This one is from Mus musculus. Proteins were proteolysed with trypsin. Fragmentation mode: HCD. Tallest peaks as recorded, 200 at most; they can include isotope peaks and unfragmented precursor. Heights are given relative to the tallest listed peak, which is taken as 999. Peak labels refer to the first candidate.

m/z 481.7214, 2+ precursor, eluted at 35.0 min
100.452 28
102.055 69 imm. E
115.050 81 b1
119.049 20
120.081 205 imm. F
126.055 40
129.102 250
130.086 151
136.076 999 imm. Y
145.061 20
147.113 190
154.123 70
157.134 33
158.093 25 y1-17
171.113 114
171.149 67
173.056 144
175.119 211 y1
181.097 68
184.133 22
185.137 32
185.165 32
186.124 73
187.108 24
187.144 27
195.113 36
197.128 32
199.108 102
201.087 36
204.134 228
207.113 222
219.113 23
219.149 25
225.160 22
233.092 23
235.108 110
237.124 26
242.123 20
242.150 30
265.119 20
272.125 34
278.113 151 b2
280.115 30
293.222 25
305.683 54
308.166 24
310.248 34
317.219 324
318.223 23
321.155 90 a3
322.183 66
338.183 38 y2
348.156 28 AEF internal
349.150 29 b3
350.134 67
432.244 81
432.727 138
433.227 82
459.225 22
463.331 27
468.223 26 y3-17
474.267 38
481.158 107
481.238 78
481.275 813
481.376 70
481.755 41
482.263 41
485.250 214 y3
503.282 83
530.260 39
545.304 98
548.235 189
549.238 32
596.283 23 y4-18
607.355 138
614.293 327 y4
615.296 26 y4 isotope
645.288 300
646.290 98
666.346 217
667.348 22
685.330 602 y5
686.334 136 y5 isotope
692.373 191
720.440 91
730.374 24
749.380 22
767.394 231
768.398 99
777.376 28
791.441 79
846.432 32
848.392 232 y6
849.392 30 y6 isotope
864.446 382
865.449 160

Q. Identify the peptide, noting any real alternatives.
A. {"(carb)-AYAEFYR": "high, 85%"}

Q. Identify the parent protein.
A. Cytochrome c oxidase subunit 6C (Cox6c, Q9CPQ1), residues 49 to 55.

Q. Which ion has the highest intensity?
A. The ion imm. Y gives the peak at m/z 136.076; it corresponds to the immonium ion of tyrosine.

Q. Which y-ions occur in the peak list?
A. y1, y2, y3, y4, y5 and y6.